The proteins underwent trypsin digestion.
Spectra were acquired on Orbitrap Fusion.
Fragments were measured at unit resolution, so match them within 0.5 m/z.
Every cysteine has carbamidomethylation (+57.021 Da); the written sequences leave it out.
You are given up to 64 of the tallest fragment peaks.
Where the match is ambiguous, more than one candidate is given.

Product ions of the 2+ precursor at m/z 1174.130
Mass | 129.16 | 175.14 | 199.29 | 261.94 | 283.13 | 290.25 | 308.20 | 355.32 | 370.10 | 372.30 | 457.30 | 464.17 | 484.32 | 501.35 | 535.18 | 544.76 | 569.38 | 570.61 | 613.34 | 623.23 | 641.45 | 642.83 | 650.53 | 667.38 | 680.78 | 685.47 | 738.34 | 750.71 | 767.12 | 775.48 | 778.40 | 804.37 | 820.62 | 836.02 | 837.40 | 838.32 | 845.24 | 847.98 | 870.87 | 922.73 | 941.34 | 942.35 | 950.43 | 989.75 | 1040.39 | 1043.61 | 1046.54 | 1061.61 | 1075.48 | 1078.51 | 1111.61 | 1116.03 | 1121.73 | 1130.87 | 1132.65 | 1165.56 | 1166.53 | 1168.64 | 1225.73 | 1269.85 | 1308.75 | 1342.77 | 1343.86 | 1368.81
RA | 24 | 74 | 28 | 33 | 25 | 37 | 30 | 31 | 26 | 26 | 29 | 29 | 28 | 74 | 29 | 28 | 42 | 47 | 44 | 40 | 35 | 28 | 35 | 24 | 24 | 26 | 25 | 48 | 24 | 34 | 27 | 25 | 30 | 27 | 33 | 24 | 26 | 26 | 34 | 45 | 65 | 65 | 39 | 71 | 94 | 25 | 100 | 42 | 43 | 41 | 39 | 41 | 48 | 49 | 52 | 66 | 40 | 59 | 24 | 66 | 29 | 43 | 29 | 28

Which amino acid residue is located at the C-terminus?
Arginine, symbol R.

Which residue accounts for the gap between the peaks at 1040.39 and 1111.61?
The spacing of 71.22 matches alanine (A), whose residue mass is 71.04.

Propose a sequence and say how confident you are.
VVAFSHHSNVTGAVAPVAELVSR (99%)

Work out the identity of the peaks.
1040.39: y10
175.14: y1
1269.85: y13
941.34: y9
1168.64: y12
922.73: y18++
1078.51: b10
623.23: b6-H2O
1111.61: y11
641.45: b6
837.40: b17++ or a8
261.94: y2
457.30: y4-NH3
1368.81: y14
199.29: b2
778.40: b7
1043.61: b21++

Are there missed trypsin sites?
No site was missed.

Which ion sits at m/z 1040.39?
The signal at m/z 1040.39 is annotated y10: the last 10 residues (VAPVAELVSR), charge 1+.